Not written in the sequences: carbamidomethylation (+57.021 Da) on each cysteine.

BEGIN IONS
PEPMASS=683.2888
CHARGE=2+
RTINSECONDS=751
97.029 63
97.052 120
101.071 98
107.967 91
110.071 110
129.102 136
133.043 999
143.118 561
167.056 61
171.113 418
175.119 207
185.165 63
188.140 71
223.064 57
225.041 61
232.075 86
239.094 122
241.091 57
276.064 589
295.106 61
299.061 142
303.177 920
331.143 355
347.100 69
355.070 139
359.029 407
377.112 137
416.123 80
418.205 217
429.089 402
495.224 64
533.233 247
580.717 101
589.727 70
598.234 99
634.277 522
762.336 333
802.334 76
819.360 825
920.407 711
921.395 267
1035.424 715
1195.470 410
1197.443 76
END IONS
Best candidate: VACDTGQTDDQR
Probability: 0.99
Modifications: only the fixed ones
Elemental formula: C51H84N18O24S
Monoisotopic mass: 1364.5627 Da
Mass error: +0.3 ppm
Share of listed intensity explained: 76%
Backbone bonds with an ion: 10 of 11
Source protein: Uncharacterized protein (GL50803_003021, A8BFA8)
Protein positions: 254-265
Species: Giardia intestinalis
Precursor neutral mass: 1364.563 Da
Termini: one end was not made by the enzyme
What each peak is: imm C(cam) (133.043), y2 (303.177), y7 (819.360), y9 (1035.424), y8 (920.407), internal CD (276.064), a2 (143.118), y5 (634.277), b2 (171.113), y10 (1195.470), b3 (331.143), y6 (762.336), y4 (533.233), y3 (418.205), y1 (175.119), internal CDT (377.112), y10^2 (598.234), imm Q (101.071), internal AC (232.075), y7-NH3 (802.334), y10-NH3^2 (589.727), internal ACD (347.100)

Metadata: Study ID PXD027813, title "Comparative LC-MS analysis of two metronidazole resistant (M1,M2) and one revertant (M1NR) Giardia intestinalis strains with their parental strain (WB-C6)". Material from Giardia lamblia ATCC 50803 was analysed. Experimental condition: material: trophozoite cells; medium: TYI-S-33; strain: WB-C6; genotype: parental, metronidazole sensitive. Proteins were subjected to digestion with trypsin. Run on Q Exactive Plus, fragmented with HCD.